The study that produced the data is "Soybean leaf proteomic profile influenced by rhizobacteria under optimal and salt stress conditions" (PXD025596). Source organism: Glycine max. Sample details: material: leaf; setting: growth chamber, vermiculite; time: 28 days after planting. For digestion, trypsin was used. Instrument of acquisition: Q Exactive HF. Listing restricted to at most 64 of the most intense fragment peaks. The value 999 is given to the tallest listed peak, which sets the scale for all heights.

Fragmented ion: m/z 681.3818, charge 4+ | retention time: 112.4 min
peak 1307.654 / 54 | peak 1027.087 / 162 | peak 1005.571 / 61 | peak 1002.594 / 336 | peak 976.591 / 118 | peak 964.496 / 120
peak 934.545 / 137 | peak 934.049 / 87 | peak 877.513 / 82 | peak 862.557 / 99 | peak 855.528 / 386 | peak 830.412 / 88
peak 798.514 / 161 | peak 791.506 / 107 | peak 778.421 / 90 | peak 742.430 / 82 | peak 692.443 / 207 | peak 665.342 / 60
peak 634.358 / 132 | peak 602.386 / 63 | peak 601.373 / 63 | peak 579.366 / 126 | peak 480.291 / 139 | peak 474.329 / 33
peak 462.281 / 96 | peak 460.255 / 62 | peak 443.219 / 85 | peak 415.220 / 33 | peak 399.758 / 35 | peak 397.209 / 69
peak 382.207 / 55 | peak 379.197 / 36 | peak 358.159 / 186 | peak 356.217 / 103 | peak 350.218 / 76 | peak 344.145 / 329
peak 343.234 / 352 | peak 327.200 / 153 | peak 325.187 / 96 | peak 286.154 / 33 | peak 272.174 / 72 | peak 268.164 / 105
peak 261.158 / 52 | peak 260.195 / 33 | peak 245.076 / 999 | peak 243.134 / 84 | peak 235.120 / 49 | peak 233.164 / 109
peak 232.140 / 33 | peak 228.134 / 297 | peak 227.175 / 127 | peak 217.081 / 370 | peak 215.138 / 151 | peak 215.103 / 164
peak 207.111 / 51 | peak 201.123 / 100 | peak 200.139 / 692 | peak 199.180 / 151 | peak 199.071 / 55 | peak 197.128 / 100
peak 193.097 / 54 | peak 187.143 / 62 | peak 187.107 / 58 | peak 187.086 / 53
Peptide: NLVDEVWINRPPAEINAVIVHPVK
Probability correct: 99%
Mods: none; Observed mass: 2721.498 Da
Annotated peaks: 343.23 (y3), 480.29 (y4), 579.37 (y5), 692.44 (y6), 791.51 (y7), 862.56 (y8), 976.59 (y9), 742.43 (y14^2), 877.51 (y16^2), 934.05 (y17^2), 1027.09 (y18^2), 228.13 (b2), 327.20 (b3), 462.28 (y4-H2O), 232.14 (y4-NH3^2), 200.14 (a2), 344.15 (VDE internal), 350.22 (IVH internal), 934.55 (y17^2 iso1)
Probably mixed in: DEIFGPVQTILK, 2+, precursor 680.38. Ions: 245.08 (b2), 260.20 (y2), 358.16 (b3), 474.33 (y4), 602.39 (y5), 855.53 (y8), 1002.59 (y9)